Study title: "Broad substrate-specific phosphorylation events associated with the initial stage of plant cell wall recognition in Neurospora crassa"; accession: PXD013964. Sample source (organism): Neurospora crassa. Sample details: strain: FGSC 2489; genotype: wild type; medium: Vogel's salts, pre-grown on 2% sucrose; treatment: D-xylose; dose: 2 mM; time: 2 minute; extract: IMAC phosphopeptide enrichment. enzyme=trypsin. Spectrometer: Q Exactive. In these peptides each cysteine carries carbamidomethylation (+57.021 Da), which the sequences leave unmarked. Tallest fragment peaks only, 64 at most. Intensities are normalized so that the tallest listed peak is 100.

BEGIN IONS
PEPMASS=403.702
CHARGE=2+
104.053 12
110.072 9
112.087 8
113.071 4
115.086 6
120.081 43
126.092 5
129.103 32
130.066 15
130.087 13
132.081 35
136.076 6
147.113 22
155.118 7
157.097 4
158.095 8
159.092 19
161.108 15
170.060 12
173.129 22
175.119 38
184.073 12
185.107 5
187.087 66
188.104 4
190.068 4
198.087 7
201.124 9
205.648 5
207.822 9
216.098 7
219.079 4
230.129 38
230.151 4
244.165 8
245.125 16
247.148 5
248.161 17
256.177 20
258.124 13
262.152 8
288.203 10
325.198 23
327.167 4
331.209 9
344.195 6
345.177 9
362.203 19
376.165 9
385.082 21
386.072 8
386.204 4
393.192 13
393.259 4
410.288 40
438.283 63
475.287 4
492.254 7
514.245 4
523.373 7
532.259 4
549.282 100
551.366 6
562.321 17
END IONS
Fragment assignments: 104.053 (Imm-M), 112.087 (Imm-R-NH3), 158.095 (y1-NH3), 159.092 (Imm-W), 175.119 (y1), 230.129 (a2), 245.125 (y2-NH3), 258.124 (b2), 262.152 (y2), 376.165 (y3-NH3), 393.192 (y3), 532.259 (y5-NH3), 549.282 (y5)
Best match: AWGVMSR (0.99)
Molecular formula: C35H55N11O9S
Explained intensity: 29%
Source protein: Small ribosomal subunit protein RACK1 (cpc-2, Q01369)
Residues: 309-315
Organism: Neurospora crassa
Stretches of unproven order: A1-W2, G3-V4